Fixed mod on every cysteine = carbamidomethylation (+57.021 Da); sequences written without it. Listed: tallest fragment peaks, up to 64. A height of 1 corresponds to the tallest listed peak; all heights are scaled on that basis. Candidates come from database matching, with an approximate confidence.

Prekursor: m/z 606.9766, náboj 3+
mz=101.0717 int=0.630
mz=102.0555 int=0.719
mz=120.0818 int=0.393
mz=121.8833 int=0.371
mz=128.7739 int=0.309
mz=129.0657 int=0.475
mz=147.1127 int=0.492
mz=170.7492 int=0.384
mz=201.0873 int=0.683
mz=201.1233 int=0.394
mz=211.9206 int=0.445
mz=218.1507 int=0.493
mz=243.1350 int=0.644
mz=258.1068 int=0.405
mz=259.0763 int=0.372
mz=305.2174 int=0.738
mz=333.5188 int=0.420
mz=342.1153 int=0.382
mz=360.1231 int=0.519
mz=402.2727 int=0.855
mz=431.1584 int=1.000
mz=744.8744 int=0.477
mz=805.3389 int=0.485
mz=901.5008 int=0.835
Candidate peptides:
* EM(ox)TALQDLGAELEALAK, probable
Modifications: oxidation on M2; Calculated mass: 1817.9081 Da; Mass error: -0.1 ppm; Intensity explained: 70%; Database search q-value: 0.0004; Taxon: Cupriavidus necator; Neutral mass: 1817.908 Da; Stretches of unproven order: E1-D7, G9-E13, A14-L15
Peak assignments:
mz=101.0717 int=0.630 <imm(Q)>
mz=102.0555 int=0.719 <a1>
mz=120.0818 int=0.393 <?>
mz=121.8833 int=0.371 <?>
mz=128.7739 int=0.309 <?>
mz=129.0657 int=0.475 <internal GA>
mz=147.1127 int=0.492 <y1>
mz=170.7492 int=0.384 <?>
mz=201.0873 int=0.683 <internal AE>
mz=201.1233 int=0.394 <y2-NH3>
mz=211.9206 int=0.445 <?>
mz=218.1507 int=0.493 <y2>
mz=243.1350 int=0.644 <internal EL>
mz=258.1068 int=0.405 <internal GAE>
mz=259.0763 int=0.372 <b2-H2O>
mz=305.2174 int=0.738 <?>
mz=333.5188 int=0.420 <?>
mz=342.1153 int=0.382 <?>
mz=360.1231 int=0.519 <b3-H2O>
mz=402.2727 int=0.855 <y4>
mz=431.1584 int=1.000 <b4-H2O>
mz=744.8744 int=0.477 <?>
mz=805.3389 int=0.485 <b7>
mz=901.5008 int=0.835 <y9>

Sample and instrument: Source species: Cupriavidus necator H16. Experimental condition: strain: Re2058/pCB113 (derived from H16); material: promoter pull-down eluate from crude protein extract; medium: mineral salts medium with canola oil and urea; treatment: promoter DNA pull-down. The digesting enzyme was trypsin. The spectra were recorded on Q Exactive HF. Note that fragments of known charge are reported as if singly charged.